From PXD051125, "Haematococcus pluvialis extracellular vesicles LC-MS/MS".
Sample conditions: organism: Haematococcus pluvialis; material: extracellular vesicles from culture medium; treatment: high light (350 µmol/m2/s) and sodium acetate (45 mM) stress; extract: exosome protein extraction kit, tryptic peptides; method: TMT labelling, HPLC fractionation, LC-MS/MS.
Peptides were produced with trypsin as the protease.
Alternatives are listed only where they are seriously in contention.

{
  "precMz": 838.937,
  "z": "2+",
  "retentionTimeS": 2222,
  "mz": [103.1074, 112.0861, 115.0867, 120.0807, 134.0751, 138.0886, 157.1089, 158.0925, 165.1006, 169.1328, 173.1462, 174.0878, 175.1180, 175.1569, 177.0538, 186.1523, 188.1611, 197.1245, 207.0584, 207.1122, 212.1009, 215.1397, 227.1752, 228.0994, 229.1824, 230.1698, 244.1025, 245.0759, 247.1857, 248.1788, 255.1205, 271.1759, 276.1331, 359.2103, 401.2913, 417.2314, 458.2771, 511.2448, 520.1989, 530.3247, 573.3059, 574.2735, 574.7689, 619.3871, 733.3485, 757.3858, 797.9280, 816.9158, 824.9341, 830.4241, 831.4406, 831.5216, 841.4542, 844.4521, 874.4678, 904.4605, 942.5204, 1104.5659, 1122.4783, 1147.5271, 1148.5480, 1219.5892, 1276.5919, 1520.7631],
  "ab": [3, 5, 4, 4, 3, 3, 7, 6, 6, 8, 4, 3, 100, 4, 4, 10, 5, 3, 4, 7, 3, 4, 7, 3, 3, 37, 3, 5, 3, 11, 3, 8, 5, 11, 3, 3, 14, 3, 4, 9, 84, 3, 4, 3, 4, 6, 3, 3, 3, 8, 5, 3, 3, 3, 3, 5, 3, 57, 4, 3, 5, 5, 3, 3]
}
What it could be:
1. [+229.1629]-EVDPSFQDEIIR: 99%
Modified residues: a TMT 6/10/11-plex tag on the N-terminus
Molecular formula: C71[13C]4H118N17[15N]O25
Theoretical neutral mass: 1675.8620 Da
Share of listed intensity explained: 71%
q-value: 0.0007
Source protein: Clathrin assembly factor-like protein (HaLaN_22993, A0A699ZQJ7)
Location: 137-148
Interpreted peaks: {"Imm-R-NH3": 112.0861, "Imm-F": 120.0807, "y1-H2O+": 157.1089, "y1-NH3+": 158.0925, "y1+": 175.1180, "II internal": 227.1752, "tag ion": 230.1698, "DE internal": 245.0759, "y2-NH3+": 271.1759, "FQ internal": 276.1331, "b1+": 359.2103, "y3+": 401.2913, "b2+": 458.2771, "FQDE internal": 520.1989, "y4+": 530.3247, "b3+": 573.3059, "b5+": 757.3858, "prec-NH3++": 830.4241, "b6+": 904.4605, "y9+": 1104.5659, "b8+": 1147.5271, "y10+": 1219.5892, "b9+": 1276.5919}